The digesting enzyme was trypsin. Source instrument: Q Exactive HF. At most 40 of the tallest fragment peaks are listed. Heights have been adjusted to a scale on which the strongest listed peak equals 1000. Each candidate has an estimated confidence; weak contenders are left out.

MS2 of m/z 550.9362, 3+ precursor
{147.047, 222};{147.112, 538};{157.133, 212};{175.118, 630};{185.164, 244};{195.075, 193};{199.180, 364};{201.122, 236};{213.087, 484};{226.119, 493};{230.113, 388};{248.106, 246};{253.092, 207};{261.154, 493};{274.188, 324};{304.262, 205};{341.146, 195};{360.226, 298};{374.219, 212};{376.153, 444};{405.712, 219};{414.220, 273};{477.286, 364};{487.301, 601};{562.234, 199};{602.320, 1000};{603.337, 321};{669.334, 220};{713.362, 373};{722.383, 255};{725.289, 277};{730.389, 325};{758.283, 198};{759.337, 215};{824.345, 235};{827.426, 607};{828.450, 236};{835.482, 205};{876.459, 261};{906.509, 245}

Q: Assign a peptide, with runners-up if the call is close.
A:
1) VPDYWYPQDLQAR - 99%

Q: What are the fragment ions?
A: 175.118 is y1, 341.146 is int PQD, 374.219 is y3, 405.712 is y7-NH3(2+), 414.220 is y7(2+), 487.301 is y4, 602.320 is y5, 713.362 is y6-NH3, 725.289 is int PDYWY, 730.389 is y6, 824.345 is b6, 827.426 is y7

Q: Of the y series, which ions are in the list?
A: y1, y3, y4, y5, y6 and y7.

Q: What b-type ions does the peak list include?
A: b6.